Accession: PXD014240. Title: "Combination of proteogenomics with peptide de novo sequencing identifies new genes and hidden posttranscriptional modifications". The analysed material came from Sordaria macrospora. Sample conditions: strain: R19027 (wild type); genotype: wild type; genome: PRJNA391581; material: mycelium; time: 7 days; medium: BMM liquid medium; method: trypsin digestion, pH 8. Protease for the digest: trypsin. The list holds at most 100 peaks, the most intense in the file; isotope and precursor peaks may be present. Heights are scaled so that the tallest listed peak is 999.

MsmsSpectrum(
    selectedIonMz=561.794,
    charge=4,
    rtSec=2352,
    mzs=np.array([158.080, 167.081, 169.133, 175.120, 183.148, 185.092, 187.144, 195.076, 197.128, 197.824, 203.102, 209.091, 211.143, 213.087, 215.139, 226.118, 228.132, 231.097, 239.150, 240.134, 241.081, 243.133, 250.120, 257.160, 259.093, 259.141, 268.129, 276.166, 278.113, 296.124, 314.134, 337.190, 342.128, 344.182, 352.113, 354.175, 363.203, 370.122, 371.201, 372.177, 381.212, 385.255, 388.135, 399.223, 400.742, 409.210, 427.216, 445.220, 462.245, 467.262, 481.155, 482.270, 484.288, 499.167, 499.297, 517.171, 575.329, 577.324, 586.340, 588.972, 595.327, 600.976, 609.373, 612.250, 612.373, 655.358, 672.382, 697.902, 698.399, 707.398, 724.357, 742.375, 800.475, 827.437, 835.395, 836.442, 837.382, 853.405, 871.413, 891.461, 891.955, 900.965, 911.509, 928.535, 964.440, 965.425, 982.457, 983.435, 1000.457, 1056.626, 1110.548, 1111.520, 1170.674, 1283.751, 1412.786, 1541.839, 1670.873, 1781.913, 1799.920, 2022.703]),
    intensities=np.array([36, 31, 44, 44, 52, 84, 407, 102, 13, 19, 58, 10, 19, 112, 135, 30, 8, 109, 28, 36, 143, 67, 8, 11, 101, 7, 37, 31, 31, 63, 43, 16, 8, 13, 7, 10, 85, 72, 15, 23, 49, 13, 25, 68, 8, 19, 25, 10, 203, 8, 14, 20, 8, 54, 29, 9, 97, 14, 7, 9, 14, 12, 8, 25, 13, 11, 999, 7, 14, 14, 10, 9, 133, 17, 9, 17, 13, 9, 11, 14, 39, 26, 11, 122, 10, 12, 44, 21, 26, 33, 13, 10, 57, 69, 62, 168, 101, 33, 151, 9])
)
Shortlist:
1. ETTIEEEELNKQKPIWTR: near certain
PTMs: none
Chemical formula: C98H158N26O34
Theoretical neutral mass: 2243.1434 Da
Share of listed intensity explained: 75%
Backbone bonds with an ion: 15 of 17
Protein match: Histidine kinase/HSP90-like ATPase domain-containing protein (SMACR_04445, A0A8S8ZWW4)
Organism: Sordaria macrospora
Observed mass: 2243.147 Da
Matched peaks: 672.382 (y5) | 187.144 (TI-CO internal) | 462.245 (y3) | 1541.839 (y12) | 1799.920 (y14) | 241.081 (EE-H2O internal) | 215.139 (TI internal) | 800.475 (y6) | 928.535 (y7) | 213.087 (b2-H2O) | 231.097 (b2) | 1670.873 (y13) | 259.093 (EE internal) | 575.329 (y4) | 370.122 (EEE-H2O internal) | 1283.751 (y10) | 243.133 (IE internal) | 1412.786 (y11) | 203.102 (a2) | 1170.674 (y9) | 183.148 (PI-CO internal) | 175.120 (y1) | 314.134 (b3-H2O) | 891.955 (b15^2) | 1056.626 (y8) | 1781.913 (y14-H2O) | 276.166 (y2) | 499.297 (NKQK internal) | 427.216 (b4-H2O) | 388.135 (EEE internal) | 372.177 (IEE internal) | 211.143 (PI internal) | 827.437 (y13-NH3^2) | 371.201 (NKQ internal) | 577.324 (y9-NH3^2) | 891.461 (y14-H2O^2) | 385.255 (KQK internal) | 344.182 (TIE internal) | 197.128 (TI-H2O internal) | 655.358 (y5-NH3) | 257.160 (KQ internal) | 911.509 (y7-NH3) | 400.742 (y6^2) | 484.288 (LNKQ internal) | 228.132 (LN internal) | 259.141 (y2-NH3) | 697.902 (y11-H2O^2)